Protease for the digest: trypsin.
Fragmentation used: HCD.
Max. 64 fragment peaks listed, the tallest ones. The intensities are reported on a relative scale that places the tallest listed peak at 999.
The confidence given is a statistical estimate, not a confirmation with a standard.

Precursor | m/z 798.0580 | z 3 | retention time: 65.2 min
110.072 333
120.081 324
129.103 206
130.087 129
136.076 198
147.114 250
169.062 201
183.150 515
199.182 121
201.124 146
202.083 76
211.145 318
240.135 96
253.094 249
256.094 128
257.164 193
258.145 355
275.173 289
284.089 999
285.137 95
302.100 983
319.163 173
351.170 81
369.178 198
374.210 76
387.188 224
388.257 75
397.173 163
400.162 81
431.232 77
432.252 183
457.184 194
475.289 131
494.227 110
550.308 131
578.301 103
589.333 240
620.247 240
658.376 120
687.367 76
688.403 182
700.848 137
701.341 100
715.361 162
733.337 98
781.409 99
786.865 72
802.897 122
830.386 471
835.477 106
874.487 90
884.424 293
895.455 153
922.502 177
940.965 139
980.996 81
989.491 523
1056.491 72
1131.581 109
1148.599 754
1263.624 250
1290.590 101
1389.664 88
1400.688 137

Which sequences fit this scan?
EGDLPLYGFHDPESFVNSIQK (probable, 90%)

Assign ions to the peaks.
| m/z | ion |
|---|---|
| 147.114 | y1 |
| 275.173 | y2 |
| 388.257 | y3 |
| 475.289 | y4 |
| 589.333 | y5 |
| 688.403 | y6 |
| 835.477 | y7 |
| 922.502 | y8 |
| 1148.599 | y10 |
| 1263.624 | y11 |
| 1400.688 | y12 |
| 700.848 | y12(2+) |
| 802.897 | y14(2+) |
| 884.424 | y15(2+) |
| 940.965 | y16(2+) |
| 989.491 | y17(2+) |
| 302.100 | b3 |
| 129.103 | y1-H2O |
| 130.087 | y1-NH3 |
| 257.164 | y2-H2O |
| 258.145 | y2-NH3 |
| 1131.581 | y10-NH3 |
| 169.062 | b2-H2O |
| 284.089 | b3-H2O |
| 397.173 | b4-H2O |
| 494.227 | b5-H2O |
| 183.150 | internal LP-CO |
| 201.124 | internal SI |
| 202.083 | internal NS |
| 211.145 | internal LP |
| 253.094 | internal HD |
| 285.137 | internal FH |
| 374.210 | internal PLY |
| 400.162 | internal FHD |
| 431.232 | internal PLYG |
| 457.184 | internal GFHD |
| 578.301 | internal PLYGF |
| 715.361 | internal PLYGFH |
| 110.072 | imm(H) |
| 120.081 | imm(F) |
| 136.076 | imm(Y) |

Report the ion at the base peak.
Peak at m/z 284.089, assigned b3-H2O: the first 3 residues (EGD), charge 1+ after loss of water.

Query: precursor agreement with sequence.
The calculated m/z is 798.0534, so the error is +5.8 ppm.

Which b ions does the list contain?
b3.